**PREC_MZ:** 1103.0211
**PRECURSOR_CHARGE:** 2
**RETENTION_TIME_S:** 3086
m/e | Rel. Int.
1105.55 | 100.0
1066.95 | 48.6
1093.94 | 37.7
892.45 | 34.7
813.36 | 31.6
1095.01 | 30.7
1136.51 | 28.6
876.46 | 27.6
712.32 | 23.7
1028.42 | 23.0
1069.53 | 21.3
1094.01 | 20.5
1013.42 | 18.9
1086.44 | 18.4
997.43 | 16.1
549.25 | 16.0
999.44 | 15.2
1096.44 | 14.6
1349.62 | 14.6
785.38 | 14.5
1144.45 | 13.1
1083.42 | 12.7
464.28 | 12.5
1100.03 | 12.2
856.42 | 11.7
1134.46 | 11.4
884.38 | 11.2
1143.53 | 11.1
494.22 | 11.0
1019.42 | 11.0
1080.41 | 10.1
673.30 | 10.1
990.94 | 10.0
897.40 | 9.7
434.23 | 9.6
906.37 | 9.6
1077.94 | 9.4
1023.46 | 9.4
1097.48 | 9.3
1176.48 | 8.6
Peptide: LLWENEAGGVEEADVVEM(+15.99)AK
Confidence: 0.60
Alternative assignments: other (prob. 0.40)
Measured neutral mass: 2204.028 Da
Peak annotations:
1136.51	y10
1069.53	b10
1094.01	prec-H2O++
1349.62	y13
785.38	b6
856.42	b7
494.22	y4

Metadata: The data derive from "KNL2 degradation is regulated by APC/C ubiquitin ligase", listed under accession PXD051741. Organism of origin: Arabidopsis thaliana. The sample: extract: IgG bead affinity purification, in-gel tryptic digest. Digested with trypsin. Instrument of acquisition: maXis.